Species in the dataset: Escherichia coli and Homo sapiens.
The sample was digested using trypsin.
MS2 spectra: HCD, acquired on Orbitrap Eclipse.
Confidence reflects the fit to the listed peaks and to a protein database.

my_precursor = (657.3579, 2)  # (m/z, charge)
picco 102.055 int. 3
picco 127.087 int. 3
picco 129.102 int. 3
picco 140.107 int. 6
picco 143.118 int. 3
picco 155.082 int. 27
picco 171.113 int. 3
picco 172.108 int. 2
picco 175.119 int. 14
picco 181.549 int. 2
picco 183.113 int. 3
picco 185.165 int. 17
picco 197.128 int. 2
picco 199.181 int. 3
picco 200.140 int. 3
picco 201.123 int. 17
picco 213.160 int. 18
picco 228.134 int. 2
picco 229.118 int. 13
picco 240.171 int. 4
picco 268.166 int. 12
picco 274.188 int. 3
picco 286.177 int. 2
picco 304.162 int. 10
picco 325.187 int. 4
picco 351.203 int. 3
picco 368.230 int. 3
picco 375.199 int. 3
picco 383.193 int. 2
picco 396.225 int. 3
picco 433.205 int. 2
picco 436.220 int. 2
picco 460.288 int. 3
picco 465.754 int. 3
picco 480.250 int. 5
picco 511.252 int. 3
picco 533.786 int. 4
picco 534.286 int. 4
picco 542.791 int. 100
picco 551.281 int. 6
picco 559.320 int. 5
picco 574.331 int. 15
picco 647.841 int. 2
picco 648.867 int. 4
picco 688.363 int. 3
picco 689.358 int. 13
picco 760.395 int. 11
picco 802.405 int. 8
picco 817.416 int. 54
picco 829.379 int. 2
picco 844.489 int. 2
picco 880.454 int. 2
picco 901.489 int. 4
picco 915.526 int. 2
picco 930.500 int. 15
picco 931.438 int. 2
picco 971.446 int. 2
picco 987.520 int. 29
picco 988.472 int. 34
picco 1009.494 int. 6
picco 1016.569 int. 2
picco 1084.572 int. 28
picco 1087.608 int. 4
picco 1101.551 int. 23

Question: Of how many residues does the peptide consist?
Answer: Residue count: 11.

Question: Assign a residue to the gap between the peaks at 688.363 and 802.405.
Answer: Delta = 114.042; match: asparagine (N) (residue mass 114.043).

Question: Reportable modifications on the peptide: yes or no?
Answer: Yes - propionylation on K8.

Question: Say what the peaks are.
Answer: y1 +R at 175.119, y2 +E at 304.162, y3 +A at 375.199, y4 +K(+56.03) at 559.320, y5 +E at 688.363, y6 +N at 802.405, y8 +GE at 988.472, y9 +I at 1101.551, y9²⁺ at 551.281, b2 +VL at 213.160, y8-NH3 at 971.446, a2 at 185.165, imm E at 102.055

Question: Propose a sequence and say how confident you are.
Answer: VLIGENEK(+56.03)AER
Assignment confidence: fairly confident, 90%

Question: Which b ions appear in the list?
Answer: b2.